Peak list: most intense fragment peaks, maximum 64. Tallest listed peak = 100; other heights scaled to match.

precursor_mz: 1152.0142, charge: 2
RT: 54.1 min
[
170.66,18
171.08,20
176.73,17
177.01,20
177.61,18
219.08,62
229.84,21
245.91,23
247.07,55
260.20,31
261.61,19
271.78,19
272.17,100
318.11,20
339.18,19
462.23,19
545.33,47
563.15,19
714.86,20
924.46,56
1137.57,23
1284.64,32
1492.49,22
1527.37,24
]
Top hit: DMANPNDNFFNVSEYGLDLK, 0.90
Mods: none
Chemical formula: C101H147N25O35S
Theoretical neutral mass: 2302.0212 Da
Cleavages seen: 7 of 19
Source protein: Surface antigen (D15) (Fjoh_1464, A5FJW8)
Protein positions: 437-456
Taxon: Flavobacterium johnsoniae
Neutral mass: 2302.014 Da
Peak assignments: a2 (219.08), b2 (247.07), y2 (260.20), b3 (318.11), y5 (545.33), y8 (924.46), y10 (1137.57), y11 (1284.64)

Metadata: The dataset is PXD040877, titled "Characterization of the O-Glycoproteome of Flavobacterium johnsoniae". The material is from Flavobacterium johnsoniae UW101. Recorded for this sample: strain: UW101; extract: SDS-PAGE gel bands, trypsin digest. Peptides were generated by digestion with trypsin. The experiment used Orbitrap Fusion Lumos as its mass spectrometer.